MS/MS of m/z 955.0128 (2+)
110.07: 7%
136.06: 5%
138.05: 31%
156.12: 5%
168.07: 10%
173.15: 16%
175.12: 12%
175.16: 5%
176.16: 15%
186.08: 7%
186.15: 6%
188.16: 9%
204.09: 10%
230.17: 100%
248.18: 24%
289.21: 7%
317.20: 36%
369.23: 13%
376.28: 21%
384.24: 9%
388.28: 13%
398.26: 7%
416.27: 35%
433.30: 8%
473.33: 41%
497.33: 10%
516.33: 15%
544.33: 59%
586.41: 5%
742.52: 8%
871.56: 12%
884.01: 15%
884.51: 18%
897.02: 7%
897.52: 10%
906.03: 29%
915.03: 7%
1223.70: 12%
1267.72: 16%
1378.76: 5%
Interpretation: [TMT6plex]-SVQPT[Phospho]SEERIPK[TMT6plex] (0.50); [TMT6plex]-SVQPTS[Phospho]EERIPK[TMT6plex] (0.50)
Organism: Homo sapiens
Matched peaks (first sequence): intact tag = 230.17 | a1 = 289.21 | b1 = 317.20 | y1 = 376.28 | a2 = 388.28 | b2-H2O = 398.26 | b2 = 416.27 | y2 = 473.33 | a3 = 516.33 | b3 = 544.33 | y3 = 586.41 | y4 = 742.52 | y5 = 871.56 | precursor-H3PO4 2+ = 906.03 | y9-H3PO4 = 1267.72

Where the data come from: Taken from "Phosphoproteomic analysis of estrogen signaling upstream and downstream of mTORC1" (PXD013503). Sample species: Homo sapiens. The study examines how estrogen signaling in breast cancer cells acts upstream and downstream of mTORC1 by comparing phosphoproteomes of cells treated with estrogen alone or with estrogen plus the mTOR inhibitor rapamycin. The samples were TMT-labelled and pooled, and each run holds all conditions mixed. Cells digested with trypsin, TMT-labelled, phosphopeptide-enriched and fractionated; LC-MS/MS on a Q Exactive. Measured on Q Exactive.